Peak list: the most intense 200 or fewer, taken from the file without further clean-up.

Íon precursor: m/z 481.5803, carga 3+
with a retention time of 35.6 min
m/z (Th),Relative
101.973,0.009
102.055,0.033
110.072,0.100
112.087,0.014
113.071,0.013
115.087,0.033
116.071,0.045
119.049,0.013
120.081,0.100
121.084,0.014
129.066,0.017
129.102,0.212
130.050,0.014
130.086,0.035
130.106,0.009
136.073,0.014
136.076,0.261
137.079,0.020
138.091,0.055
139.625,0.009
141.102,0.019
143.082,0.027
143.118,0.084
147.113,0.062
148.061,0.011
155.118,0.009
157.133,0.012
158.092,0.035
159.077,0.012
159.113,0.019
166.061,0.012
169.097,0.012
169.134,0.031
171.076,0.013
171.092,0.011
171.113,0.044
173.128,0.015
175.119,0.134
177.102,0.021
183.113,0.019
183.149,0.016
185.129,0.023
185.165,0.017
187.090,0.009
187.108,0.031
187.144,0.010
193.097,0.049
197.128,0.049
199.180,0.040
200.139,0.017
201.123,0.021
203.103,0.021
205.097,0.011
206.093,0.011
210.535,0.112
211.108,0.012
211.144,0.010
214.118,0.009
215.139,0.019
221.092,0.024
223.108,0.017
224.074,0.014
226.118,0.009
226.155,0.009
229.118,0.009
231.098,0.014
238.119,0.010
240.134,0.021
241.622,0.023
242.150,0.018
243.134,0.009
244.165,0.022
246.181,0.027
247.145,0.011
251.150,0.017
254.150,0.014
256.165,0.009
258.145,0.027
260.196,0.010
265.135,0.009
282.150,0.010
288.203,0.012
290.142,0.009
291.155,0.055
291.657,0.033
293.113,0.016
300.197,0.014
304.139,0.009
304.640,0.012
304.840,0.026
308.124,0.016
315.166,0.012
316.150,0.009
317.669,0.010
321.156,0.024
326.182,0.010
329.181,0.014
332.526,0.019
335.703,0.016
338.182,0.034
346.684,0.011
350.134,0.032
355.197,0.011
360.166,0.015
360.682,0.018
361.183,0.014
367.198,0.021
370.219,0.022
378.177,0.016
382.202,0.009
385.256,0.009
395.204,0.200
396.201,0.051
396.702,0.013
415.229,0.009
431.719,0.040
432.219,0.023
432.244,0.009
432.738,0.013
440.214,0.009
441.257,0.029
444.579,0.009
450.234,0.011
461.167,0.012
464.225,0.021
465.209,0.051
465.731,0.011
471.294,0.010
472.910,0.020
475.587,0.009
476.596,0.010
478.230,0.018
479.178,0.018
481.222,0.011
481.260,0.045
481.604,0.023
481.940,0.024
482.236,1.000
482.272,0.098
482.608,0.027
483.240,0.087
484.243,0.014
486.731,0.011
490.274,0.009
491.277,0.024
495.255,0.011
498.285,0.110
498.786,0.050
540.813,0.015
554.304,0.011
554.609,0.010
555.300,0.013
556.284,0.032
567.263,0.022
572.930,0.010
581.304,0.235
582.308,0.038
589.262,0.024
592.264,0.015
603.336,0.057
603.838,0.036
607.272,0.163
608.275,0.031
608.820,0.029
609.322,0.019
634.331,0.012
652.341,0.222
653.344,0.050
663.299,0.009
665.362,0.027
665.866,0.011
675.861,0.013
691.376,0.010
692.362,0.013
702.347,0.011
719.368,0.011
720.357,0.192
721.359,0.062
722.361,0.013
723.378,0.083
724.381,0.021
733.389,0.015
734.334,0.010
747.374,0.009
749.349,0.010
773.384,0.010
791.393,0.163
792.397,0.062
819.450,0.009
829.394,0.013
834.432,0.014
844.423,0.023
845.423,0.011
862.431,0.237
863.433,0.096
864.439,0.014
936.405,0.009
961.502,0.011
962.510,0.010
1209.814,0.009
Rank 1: KEGYELAAVSGYR
Conf.: 99%
Molecular formula: C64H99N17O21
Monoisotopic mass: 1441.7201 Da
Bond coverage: 11 of 12
Protein: Putative carboxypeptidase YodJ (yodJ, O34866)
Residues: 140-152
Observed mass: 1441.719 Da
Order taken from the database: K1-E2
Labelled peaks:
175.119  y1
338.182  y2
395.204  y3
241.622  y4^2+
581.304  y5
291.155  y5^2+
652.341  y6
723.378  y7
258.145  b2
315.166  b3
478.230  b4
607.272  b5
304.139  b5^2+
720.357  b6
360.682  b6^2+
791.393  b7
396.201  b7^2+
862.431  b8
431.719  b8^2+
961.502  b9
158.092  y1-17
321.156  y2-17
378.177  y3-17
464.225  y4-18
465.209  y4-17
282.150  y5-18^2+
634.331  y6-18
317.669  y6-18^2+
240.134  b2-18
589.262  b5-18
702.347  b6-18
773.384  b7-18
844.423  b8-18
450.234  a4
692.362  a6
834.432  a8
115.087  AA-28 internal
143.082  AA internal
143.118  AV-28 internal
157.133  LA-28 internal
159.113  VS-28 internal
169.097  VS-18 internal
171.113  AV internal
185.129  LA internal
187.108  VS internal
193.097  GY-28 internal
215.139  EL-28 internal
221.092  GY internal
242.150  AAV internal
243.134  EL internal
256.165  LAA internal
293.113  YE internal
308.124  SGY internal
329.181  AAVS internal
350.134  EGY internal
479.178  EGYE internal
102.055  E immonium
112.087  R-17 immonium
136.076  Y immonium
137.079  Y immonium M+1
291.657  y5^2+ M+1
361.183  b6^2+ M+1
396.702  b7^2+ M+1
432.219  b8^2+ M+1
582.308  y5 M+1
608.275  b5 M+1
653.344  y6 M+1
721.359  b6 M+1
722.361  b6 M+2
724.381  y7 M+1
792.397  b7 M+1
845.423  b8-18 M+1
863.433  b8 M+1
864.439  b8 M+2
962.510  b9 M+1

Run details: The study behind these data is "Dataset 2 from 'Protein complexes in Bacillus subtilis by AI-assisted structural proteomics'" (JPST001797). Sample source (organism): Bacillus subtilis subsp. subtilis str. 168. Experimental condition: strain: 168; material: cell debris (insoluble fraction); treatment: in-cell crosslinking with DSSO; fraction: SCX 14. The digest was prepared with trypsin. Source instrument: Q Exactive HF.